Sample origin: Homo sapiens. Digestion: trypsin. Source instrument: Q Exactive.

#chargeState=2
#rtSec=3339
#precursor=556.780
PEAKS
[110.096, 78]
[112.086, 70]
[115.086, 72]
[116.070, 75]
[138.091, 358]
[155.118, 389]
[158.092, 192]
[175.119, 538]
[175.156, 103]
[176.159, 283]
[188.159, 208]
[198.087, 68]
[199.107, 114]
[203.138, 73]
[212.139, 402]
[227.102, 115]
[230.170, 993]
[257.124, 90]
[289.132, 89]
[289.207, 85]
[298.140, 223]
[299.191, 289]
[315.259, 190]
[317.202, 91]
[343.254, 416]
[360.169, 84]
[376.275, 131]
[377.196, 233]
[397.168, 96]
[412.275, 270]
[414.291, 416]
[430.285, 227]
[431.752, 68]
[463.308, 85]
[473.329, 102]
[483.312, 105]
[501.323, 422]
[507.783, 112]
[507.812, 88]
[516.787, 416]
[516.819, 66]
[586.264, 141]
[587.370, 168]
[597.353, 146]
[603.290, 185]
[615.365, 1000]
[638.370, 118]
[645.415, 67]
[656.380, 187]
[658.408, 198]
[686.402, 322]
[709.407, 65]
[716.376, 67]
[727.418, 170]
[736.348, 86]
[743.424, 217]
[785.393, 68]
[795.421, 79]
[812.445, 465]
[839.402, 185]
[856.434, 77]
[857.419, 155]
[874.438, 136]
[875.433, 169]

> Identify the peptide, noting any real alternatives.
[TMT6plex]-IASNAGS[Phospho]IA, probability 99%

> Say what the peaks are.
203.138 y2 | 230.170 tag ion | 315.259 a1 | 343.254 b1 | 414.291 b2 | 473.329 a3 | 483.312 b3-18 | 501.323 b3 | 587.370 a4 | 597.353 b4-18 | 615.365 b4 | 658.408 a5 | 686.402 b5 | 743.424 b6 | 812.445 b7-98